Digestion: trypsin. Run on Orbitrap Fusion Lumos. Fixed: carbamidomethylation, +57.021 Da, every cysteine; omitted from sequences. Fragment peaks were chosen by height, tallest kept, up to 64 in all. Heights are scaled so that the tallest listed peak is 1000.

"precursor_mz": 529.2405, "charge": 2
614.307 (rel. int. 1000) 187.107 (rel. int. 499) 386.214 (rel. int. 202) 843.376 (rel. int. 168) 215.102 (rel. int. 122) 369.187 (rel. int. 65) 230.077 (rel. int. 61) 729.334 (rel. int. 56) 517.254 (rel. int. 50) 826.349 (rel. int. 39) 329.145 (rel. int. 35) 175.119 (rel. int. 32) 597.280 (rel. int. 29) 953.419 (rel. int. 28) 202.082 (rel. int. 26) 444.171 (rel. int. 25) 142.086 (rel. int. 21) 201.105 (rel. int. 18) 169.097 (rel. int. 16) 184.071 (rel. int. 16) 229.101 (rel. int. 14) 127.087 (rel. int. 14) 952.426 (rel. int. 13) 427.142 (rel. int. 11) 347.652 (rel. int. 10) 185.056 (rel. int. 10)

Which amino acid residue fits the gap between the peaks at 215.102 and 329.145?
They sit 114.043 apart, and that matches asparagine (N) (residue mass 114.043).

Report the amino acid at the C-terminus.
R = arginine.

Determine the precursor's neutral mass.
First m/z − 1.00728, then × 2: 1056.466 Da.

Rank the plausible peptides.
{"DVNDPMPNR": 0.99}

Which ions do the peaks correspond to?
175.119 y1, 187.107 a2, 201.105 internal PM-CO, 202.082 internal ND-CO, 215.102 b2, 229.101 internal PM, 230.077 internal ND, 329.145 b3, 369.187 y3-NH3, 386.214 y3, 427.142 b4-NH3, 444.171 b4, 517.254 y4, 597.280 y5-NH3, 614.307 y5, 729.334 y6, 826.349 y7-NH3, 843.376 y7

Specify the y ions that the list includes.
y1, y3, y4, y5, y6 and y7.

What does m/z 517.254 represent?
m/z 517.254 represents y4, namely the last 4 residues (MPNR), charge 1+.

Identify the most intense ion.
m/z 614.307 corresponds to y5, i.e. the last 5 residues (PMPNR), charge 1+.